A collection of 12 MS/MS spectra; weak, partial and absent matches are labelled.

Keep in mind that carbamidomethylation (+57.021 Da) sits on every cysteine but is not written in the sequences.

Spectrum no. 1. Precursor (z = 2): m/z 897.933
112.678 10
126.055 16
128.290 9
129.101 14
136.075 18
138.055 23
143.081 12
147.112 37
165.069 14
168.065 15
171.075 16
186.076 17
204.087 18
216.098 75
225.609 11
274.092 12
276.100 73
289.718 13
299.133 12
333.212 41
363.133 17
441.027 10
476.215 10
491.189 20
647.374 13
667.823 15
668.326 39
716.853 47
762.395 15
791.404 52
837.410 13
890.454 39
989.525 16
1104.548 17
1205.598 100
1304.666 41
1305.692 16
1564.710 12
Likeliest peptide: SQM[Oxidation]QVTDVQDNSISVK
Confidence in the match: confident, 99%
Could also be: n/a
Bonds covered: 11 of 15
From protein: Fibronectin (FN1, P02751)
Interpreted peaks:
y1-H2O	129.10
y1	147.11
b2	216.10
QM[Oxidation] internal	276.10
b3-CH4SO	299.13
y3	333.21
b3	363.13
M[Oxidation]QVT internal	476.22
b4	491.19
y6	647.37
y7	762.40
y8	890.45
y9	989.53
y10	1104.55
y11	1205.60
y12	1304.67

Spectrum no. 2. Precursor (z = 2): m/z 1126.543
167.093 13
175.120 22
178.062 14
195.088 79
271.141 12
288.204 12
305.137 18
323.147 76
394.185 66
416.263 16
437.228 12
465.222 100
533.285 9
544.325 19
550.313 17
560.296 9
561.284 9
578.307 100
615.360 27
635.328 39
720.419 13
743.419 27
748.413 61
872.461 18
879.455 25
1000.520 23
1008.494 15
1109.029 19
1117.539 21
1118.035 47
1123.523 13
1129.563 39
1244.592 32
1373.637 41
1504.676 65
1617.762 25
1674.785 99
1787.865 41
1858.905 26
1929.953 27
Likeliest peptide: GHQAALGLMER[Deamidated]DQDRGQQLQ
Confidence in the match: likely, 75%
Could also be: GHQAALGLMERDQDR[Deamidated]GQQLQ - unlikely, 15%
The peaks do not settle the modification site.
From protein: Secernin-2 (SCRN2, Q96FV2)
Interpreted peaks for the first candidate:
a2	167.09
b2	195.09
QAA internal	271.14
b3-H2O	305.14
b3	323.15
b4	394.19
a5	437.23
b5	465.22
a6	550.31
b6-H2O	560.30
b6-NH3	561.28
b6	578.31
b7	635.33
a8	720.42
b8	748.41
b9	879.46
b10	1008.49
precursor-H2O++	1117.54
precursor-NH3++	1118.04
y10	1244.59
y11	1373.64
y12	1504.68
y13	1617.76
y14	1674.79
y15	1787.87
y16	1858.91
y17	1929.95

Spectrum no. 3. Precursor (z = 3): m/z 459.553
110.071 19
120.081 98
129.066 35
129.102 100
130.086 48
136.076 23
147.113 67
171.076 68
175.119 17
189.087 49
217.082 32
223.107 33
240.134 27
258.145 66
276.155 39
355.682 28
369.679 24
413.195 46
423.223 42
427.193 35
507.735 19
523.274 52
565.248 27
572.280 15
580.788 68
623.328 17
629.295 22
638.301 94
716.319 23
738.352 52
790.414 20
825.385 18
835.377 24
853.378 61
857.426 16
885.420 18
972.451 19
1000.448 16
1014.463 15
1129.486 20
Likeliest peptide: TDDSLREHFEK
Confidence in the match: confident, 99%
Could also be: n/a
Bonds covered: 6 of 10
From protein: Heterogeneous nuclear ribonucleoprotein A3 (HNRNPA3, P51991)
Interpreted peaks:
immonium H	110.07
immonium F	120.08
y1-H2O	129.10
y1-NH3	130.09
y1	147.11
a2	189.09
b2	217.08
y2-H2O	258.15
y2	276.16
y3	423.22
y8++	523.27
y9-NH3++	572.28
y9++	580.79
y10-H2O++	629.30
y10++	638.30

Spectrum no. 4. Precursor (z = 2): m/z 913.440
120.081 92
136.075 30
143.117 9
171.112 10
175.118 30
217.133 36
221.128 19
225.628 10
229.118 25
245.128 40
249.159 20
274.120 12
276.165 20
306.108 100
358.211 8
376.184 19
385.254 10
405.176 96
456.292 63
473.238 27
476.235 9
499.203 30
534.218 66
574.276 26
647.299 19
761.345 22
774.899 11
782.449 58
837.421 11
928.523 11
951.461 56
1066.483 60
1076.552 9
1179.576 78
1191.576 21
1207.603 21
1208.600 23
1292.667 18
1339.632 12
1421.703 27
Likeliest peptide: [Carbamyl]-DFVEILDGGHEDAPLR
Confidence in the match: confident, 99%
Could also be: n/a
Bonds covered: 10 of 15
From protein: Cubilin (CUBN, O60494)
Interpreted peaks:
immonium F	120.08
y1	175.12
VE internal	229.12
b2	306.11
FVE internal	376.18
y3	385.25
b3	405.18
y4	456.29
y9++	476.24
b4	534.22
b5	647.30
y7	837.42
y9	951.46
y10	1066.48
y11	1179.58
y12	1292.67
y13	1421.70

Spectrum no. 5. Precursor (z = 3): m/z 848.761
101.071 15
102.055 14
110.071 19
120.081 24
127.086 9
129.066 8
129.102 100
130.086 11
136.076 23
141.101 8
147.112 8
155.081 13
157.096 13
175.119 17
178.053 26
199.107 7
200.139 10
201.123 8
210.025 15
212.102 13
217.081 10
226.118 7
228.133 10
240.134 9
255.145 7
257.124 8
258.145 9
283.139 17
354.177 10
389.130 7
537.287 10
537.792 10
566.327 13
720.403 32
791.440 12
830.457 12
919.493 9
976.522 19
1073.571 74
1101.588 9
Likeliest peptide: GVTDGN[Deamidated]EVAKAQQATPGGAAPTIFSR
Confidence in the match: unlikely, 35%
Could also be: GVTDGNEVAKAQQ[Deamidated]ATPGGAAPTIFSR - unlikely, 30%; GVTDGNEVAKAQ[Deamidated]QATPGGAAPTIFSR - unlikely, 25%
The peaks do not settle the modification site.
From protein: Adenosine 5'-monophosphoramidase HINT2 (HINT2, Q9BX68)
Interpreted peaks for the first candidate:
immonium Q	101.07
immonium E	102.06
immonium F	120.08
PG-CO internal	127.09
GA internal	129.07
a2	129.10
PG internal	155.08
b2	157.10
y1	175.12
TP internal	199.11
AK internal	200.14
VT internal	201.12
PGG internal	212.10
TD internal	217.08
b3-H2O	240.13
QQ internal	257.12
b3	258.15
PGGA internal	283.14
PGGAA internal	354.18
TDGN[Deamidated] internal	389.13
y11++	537.29
y11++ isotope	537.79
y6	720.40
y7	791.44
y9	919.49
y10	976.52
y11	1073.57

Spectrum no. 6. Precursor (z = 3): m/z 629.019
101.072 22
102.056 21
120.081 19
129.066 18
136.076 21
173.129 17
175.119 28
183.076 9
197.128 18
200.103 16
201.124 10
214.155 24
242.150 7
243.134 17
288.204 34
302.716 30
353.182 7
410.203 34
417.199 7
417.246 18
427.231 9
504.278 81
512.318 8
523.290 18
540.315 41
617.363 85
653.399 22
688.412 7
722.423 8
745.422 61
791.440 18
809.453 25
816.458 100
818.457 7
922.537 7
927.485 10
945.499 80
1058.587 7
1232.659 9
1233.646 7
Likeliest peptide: QIQGLISSIEAQLSELR
Confidence in the match: confident, 99%
Could also be: n/a
Bonds covered: 13 of 16
From protein: Keratin, type I cytoskeletal 13 (KRT13, P13646)
Interpreted peaks:
a1	101.07
immonium E	102.06
IS-CO internal	173.13
y1	175.12
AQ internal	200.10
IS internal	201.12
a2	214.16
b2	242.15
IE internal	243.13
y2	288.20
b3-NH3	353.18
b4-NH3	410.20
SSIE internal	417.20
y3	417.25
b4	427.23
y4	504.28
a5	512.32
b5-NH3	523.29
b5	540.32
y5	617.36
b6	653.40
b7-H2O	722.42
y6	745.42
b8-H2O	809.45
y7	816.46
b9-H2O	922.54
y8-H2O	927.49
y8	945.50
y9	1058.59
y11	1232.66

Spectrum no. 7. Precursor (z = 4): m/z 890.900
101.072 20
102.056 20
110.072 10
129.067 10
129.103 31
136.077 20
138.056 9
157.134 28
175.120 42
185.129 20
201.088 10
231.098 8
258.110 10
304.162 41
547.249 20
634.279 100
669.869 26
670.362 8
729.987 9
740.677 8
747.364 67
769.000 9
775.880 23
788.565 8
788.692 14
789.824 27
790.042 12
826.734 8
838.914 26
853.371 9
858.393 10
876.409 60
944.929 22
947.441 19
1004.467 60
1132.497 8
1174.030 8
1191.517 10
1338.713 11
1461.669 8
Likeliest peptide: KLAEQ[Deamidated]AERYDDMAACMKSVTEQGAELSNEER
Confidence in the match: possible, 50%
Could also be: KLAEQAERYDDMAACMKSVTEQGAELSNEER as its M+1 isotope - unlikely, 35%; something else - unlikely, 15%
The extra dalton could be deamidation or an isotope peak.
From protein: 14-3-3 protein zeta/delta (YWHAZ, P63104)
Interpreted peaks for the first candidate:
immonium Q	101.07
immonium E	102.06
GA internal	129.07
immonium Y	136.08
LA-CO internal	157.13
y1	175.12
LA internal	185.13
AE internal	201.09
TE internal	231.10
EQ internal	258.11
y2	304.16
y4	547.25
y5	634.28
y6	747.36
y15++	838.91
y7-H2O	858.39
y7	876.41
y8	947.44
y9	1004.47
y13	1461.67

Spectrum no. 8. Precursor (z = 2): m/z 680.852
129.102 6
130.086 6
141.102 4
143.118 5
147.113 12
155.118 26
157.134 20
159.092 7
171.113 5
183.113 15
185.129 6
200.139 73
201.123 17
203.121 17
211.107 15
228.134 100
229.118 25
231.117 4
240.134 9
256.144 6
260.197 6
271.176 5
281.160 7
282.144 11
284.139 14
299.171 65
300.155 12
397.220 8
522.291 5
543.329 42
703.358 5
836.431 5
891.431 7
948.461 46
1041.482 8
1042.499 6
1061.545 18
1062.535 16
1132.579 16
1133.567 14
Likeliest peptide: NLAIGSTCPWLK as its M+1 isotope
Confidence in the match: likely, 70%
Could also be: N[Deamidated]LAIGSTCPWLK - unlikely, 20%
The extra dalton could be deamidation or an isotope peak.
From protein: Protein AMBP (AMBP, P02760)
Interpreted peaks for the first candidate:
y1-H2O	129.10
y1-NH3	130.09
IG-CO internal	143.12
y1	147.11
LA-CO internal	157.13
immonium W	159.09
IG internal	171.11
LA internal	185.13
a2	200.14
b2-NH3	211.11
b2	228.13
PW-CO internal	256.14
y2	260.20
a3	271.18
b3-H2O	281.16
b3-NH3	282.14
PW internal	284.14
b3	299.17
PWL internal	397.22
y4	543.33
y5	703.36
y7	891.43
y8	948.46
y9	1061.55
y10	1132.58

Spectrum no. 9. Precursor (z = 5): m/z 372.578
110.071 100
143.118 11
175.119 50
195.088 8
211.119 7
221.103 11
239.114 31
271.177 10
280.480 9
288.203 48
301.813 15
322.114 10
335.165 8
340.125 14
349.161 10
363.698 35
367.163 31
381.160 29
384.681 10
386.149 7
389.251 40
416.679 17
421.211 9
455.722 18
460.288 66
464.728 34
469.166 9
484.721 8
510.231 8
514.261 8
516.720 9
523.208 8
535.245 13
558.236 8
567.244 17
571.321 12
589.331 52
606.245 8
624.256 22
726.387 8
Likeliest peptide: THM[Oxidation]THHAVSDHEATLR
Confidence in the match: confident, 99%
Could also be: n/a
Bonds covered: 13 of 15
Interpreted peaks:
immonium H	110.07
y1	175.12
a2	211.12
b2-H2O	221.10
b2	239.11
y2-NH3	271.18
y2	288.20
SDH-H2O internal	322.11
SDH internal	340.13
y6++	363.70
b6++	381.16
b3	386.15
y3	389.25
b7++	416.68
y7++	421.21
y8-H2O++	455.72
y4	460.29
y8++	464.73
SDHE internal	469.17
y9++	514.26
HM[Oxidation]TH internal	523.21
b10-H2O++	558.24
b10++	567.24
y5-H2O	571.32
y5	589.33
b5-H2O	606.25
b5	624.26
y6	726.39

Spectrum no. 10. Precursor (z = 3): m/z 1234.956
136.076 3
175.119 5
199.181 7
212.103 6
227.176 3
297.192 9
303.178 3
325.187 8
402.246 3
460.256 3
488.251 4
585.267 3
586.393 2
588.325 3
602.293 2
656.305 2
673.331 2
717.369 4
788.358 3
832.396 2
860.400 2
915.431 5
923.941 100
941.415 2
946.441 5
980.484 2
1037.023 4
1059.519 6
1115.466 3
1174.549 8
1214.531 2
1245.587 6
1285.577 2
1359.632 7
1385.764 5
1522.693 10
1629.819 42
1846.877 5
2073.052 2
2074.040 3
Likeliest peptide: [Carbamyl]-ATLAGALASSSKEENRIIPGGIYDADLNDEWVQR
Confidence in the match: probable, 90%
Could also be: n/a
Bonds covered: 11 of 33
From protein: Cystatin-S (CST4, P01036)
Interpreted peaks:
immonium Y	136.08
y1	175.12
PGG internal	212.10
y2	303.18
IPGG internal	325.19
y3	402.25
PGGIY internal	488.25
y4	588.33
y5	717.37
y6	832.40
y16-H2O++	915.43
y7	946.44
y8	1059.52
y9	1174.55
y10	1245.59
b16	1629.82
y18	2074.04

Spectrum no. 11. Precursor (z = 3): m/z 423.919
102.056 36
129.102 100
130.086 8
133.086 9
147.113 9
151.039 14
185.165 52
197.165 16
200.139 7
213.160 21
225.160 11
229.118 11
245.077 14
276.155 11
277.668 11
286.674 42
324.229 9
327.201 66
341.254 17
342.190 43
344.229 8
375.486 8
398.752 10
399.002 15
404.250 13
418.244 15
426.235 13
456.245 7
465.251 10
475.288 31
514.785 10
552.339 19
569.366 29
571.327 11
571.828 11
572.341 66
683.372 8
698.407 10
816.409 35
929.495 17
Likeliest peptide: KLVIDEPAKEK
Confidence in the match: confident, 99%
Could also be: n/a
Bonds covered: 10 of 10
From protein: Hepatoma-derived growth factor (HDGF, P51858)
Interpreted peaks:
immonium E	102.06
y1-H2O	129.10
y1-NH3	130.09
y1	147.11
LV-CO internal	185.17
AK internal	200.14
LV internal	213.16
b2-NH3	225.16
ID internal	229.12
DE internal	245.08
y2	276.16
y5-H2O++	277.67
y5++	286.67
b3-NH3	324.23
b3	341.25
y6-H2O++	342.19
y3	404.25
precursor-NH3+++	418.24
EPAK internal	426.24
y8-H2O++	456.25
y8++	465.25
y4	475.29
y9++	514.79
b5-NH3	552.34
b5	569.37
y10++	571.33
y10++ isotope	571.83
y5	572.34
y6-H2O	683.37
b6	698.41
y7	816.41
y8	929.50

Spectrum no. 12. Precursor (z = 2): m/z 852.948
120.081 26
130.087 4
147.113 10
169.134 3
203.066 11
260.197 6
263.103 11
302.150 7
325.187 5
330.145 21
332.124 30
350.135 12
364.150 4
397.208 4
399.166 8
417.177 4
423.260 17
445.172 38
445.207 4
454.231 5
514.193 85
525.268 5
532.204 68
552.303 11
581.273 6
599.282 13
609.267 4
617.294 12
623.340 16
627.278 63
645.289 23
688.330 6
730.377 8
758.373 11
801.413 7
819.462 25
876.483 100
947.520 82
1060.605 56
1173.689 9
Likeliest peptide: [Gln->pyro-Glu]-QAFDSLLAGPVAEYLK
Confidence in the match: confident, 99%
Could also be: n/a
Bonds covered: 12 of 15
From protein: Adenylyl cyclase-associated protein 1 (CAP1, Q01518)
Interpreted peaks:
immonium F	120.08
y1-NH3	130.09
y1	147.11
DS internal	203.07
y2	260.20
FD internal	263.10
a3	302.15
AGPV internal	325.19
b3	330.15
FDS-H2O internal	332.12
FDS internal	350.14
AEY internal	364.15
PVAE internal	397.21
a4	417.18
y3	423.26
b4	445.17
b5-H2O	514.19
b5	532.20
y4	552.30
a6	617.29
y5	623.34
b6-H2O	627.28
b6	645.29
a7	730.38
b7	758.37
y7	819.46
y8	876.48
y9	947.52
y10	1060.61
y11	1173.69

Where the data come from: The biological material was derived from Homo sapiens. Ion dissociation was performed by HCD.